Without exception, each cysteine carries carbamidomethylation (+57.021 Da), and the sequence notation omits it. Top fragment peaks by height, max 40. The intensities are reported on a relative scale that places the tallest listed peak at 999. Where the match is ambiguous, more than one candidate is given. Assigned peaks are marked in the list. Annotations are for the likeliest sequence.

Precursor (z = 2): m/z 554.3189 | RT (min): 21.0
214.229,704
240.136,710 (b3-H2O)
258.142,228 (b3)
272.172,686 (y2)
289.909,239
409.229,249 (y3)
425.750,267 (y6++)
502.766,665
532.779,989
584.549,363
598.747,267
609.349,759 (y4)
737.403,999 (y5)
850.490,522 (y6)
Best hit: GSILQK(lac)HPR
Est. probability: 0.90
Close rivals: -
Calculated monoisotopic mass: 1106.6196 Da
Intensity explained: 58%
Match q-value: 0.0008
Protein match: Translation initiation factor eIF2B subunit gamma (EIF2B3, Q9NR50)
Species: Homo sapiens
Stretches of unproven order: G1-I3, P8-R9

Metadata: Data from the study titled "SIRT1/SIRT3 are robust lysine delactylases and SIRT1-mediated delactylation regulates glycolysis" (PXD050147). The sample material stems from Homo sapiens. Recorded for this sample: strain: HepG2; material: cells; health: hepatoblastoma; genotype: wild type; extract: lysine lactylation peptide enrichment (pan anti-Kla). The peptides result from digestion with trypsin. Acquisition details: instrument Q Exactive HF, fragmentation HCD.